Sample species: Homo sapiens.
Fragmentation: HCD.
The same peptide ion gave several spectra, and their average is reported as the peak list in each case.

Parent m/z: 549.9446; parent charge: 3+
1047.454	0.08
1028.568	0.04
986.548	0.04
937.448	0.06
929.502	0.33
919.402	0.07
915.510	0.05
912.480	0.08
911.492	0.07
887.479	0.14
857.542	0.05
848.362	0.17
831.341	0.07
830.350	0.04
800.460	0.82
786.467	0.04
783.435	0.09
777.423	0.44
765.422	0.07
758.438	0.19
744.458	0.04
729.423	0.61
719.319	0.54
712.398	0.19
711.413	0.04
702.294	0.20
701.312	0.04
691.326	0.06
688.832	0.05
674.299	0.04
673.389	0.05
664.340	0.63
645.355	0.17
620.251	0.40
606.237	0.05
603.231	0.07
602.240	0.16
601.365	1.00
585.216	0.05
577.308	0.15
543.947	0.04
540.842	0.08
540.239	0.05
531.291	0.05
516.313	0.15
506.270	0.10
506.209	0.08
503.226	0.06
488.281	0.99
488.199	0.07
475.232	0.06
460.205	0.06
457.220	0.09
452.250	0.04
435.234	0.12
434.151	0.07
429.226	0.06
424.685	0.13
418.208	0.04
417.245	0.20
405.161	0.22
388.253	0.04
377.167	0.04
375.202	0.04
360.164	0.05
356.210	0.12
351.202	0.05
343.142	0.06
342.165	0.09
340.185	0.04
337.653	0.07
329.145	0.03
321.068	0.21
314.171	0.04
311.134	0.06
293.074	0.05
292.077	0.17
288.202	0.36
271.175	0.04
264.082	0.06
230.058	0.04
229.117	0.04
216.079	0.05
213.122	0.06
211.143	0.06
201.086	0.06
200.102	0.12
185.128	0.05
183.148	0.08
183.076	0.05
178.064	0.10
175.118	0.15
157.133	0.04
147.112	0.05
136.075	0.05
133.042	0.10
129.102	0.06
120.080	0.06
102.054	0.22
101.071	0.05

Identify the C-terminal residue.
R (arginine).

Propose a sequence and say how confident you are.
C(+57.02)MITNVEAQLAEIR (secure)

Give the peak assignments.
y5 601.37
y4 488.28
y7 800.46
y6 729.42
b6 719.32
b5 620.25
y2 288.20
y8 929.50
E immonium 102.05
b3 405.16
y3 417.25
b6-NH3 702.29
y6-NH3 712.40
b2 292.08
b7 848.36
b5-H2O 602.24
y1 175.12
y6-H2O++ 356.21
internal-AQ 200.10
a1 133.04
y9-NH3++ 506.27
y7-NH3 783.44
y8-NH3 912.48
b4 506.21
b9 1047.45
b5-NH3 603.23
b7-NH3 831.34
b8 919.40
b4-H2O 488.20
y8-H2O 911.49
internal-EAQ-H2O 311.13
a6 691.33
a2 264.08
internal-EA 201.09
internal-LA 185.13
internal-EA-H2O 183.08
Q immonium 101.07
b6-H2O 701.31
b7-H2O 830.35
internal-VE 229.12
y6-H2O 711.41
a3 377.17
y2-NH3 271.18
internal-LAE 314.17
internal-LA-CO 157.13
y9 1028.57
internal-EAQ 329.15